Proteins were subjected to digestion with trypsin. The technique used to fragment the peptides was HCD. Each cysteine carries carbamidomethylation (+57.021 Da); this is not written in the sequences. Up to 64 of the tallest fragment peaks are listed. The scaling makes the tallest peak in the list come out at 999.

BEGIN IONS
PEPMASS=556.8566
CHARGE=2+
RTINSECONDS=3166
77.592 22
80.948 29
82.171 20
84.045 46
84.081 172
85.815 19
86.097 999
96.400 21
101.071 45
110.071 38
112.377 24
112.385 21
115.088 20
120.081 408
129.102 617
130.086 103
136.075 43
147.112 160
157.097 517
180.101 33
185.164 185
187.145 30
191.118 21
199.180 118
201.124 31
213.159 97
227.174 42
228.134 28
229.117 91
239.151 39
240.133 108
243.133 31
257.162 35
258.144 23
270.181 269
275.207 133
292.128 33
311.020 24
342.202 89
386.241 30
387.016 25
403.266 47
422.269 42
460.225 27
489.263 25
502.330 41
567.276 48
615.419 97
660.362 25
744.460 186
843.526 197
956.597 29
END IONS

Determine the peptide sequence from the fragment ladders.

Precursor m/z 556.8566, charge 2+, neutral mass 1111.699 Da.

y-ion series, C-terminus onward, starting at 19.018 (water plus a proton):
y1 147.112: +128.094 = K
y2 275.207: +128.095 = K
y3 403.266: +128.059 = Q
y4 502.330: +99.064 = V
y5 615.419: +113.089 = L/I
y6 744.460: +129.041 = E
y7 843.526: +99.066 = V
Last y ion to whole peptide (MH+): 269.18 = a gap that fits L/I + R (order open)

We read the b series from the N-terminus, starting from a proton (1.007):
b? 157.097: +156.090 = a gap that fits R, or G + V (order open)
b? 270.181: +113.084 = L/I

So far the sequence reads [gap 156.090]LVELVQKK, with masses in place of the unread parts. Each L may be isoleucine.

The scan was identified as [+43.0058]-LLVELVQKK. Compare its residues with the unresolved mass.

- [+43.0058]-L: calculated 156.090, observed 156.090
Total: 1111.696 Da calculated, 1111.699 Da from the precursor.

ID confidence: secure, 99%
Interpreted peaks: y1 = 147.112 | y2 = 275.207 | y3 = 403.266 | y4 = 502.330 | y5 = 615.419 | y6 = 744.460 | y7 = 843.526 | y7^2 = 422.269 | b1 = 157.097 | b2 = 270.181 | y1-NH3 = 130.086 | y3-NH3 = 386.241 | a1 = 129.102 | int. LV-CO = 185.164 | int. VE-CO = 201.124 | int. LV = 213.159 | int. VQ = 228.134 | int. VE = 229.117 | int. EL = 243.133 | int. QK = 257.162 | int. LVE = 342.202 | E-H2O immonium = 84.045 | K-NH3 immonium = 84.081 | L/I immonium = 86.097 | Q immonium = 101.071